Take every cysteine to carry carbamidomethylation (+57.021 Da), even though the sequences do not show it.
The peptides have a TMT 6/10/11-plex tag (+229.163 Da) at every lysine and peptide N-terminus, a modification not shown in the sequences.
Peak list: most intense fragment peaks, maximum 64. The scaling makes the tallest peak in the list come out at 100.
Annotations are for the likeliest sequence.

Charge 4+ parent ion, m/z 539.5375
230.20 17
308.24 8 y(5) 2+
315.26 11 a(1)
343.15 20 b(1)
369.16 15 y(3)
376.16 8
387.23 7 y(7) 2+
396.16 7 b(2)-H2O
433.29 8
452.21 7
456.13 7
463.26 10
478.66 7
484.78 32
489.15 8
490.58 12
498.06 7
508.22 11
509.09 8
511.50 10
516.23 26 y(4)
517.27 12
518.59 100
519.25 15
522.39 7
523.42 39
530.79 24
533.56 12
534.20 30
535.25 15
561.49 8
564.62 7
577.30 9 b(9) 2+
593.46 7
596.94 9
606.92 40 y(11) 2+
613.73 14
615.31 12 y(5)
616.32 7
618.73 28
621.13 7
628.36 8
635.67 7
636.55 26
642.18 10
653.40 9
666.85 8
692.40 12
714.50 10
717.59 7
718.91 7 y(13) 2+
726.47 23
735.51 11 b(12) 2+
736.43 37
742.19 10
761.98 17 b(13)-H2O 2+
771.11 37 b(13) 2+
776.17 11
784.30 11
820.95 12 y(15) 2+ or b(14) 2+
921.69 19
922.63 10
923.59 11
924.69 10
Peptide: LATGFSHPLTQSAVM(ox)GHR
How sure: fairly high, 95%
Modified residues: oxidation on M15; Elemental formula: C91[13C]4H152N27[15N]O27S; Matched intensity: 25%; Cleavages seen: 9 of 17; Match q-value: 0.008; Protein: Cytochrome b-245 chaperone 1 (CYBC1, Q9BQA9); Protein positions: 130-147; Observed mass: 2154.121 Da; Order not fixed by the main ion series: A2-F5, S6-H7, P8-L9, T10-Q11, G16-R18

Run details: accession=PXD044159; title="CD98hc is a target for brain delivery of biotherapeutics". The biological material was derived from Homo sapiens. Proteins were cut into peptides with trypsin. Mass spectrometer Orbitrap Fusion, fragmentation CID. Fragments were measured at unit resolution, so match them within 0.5 m/z.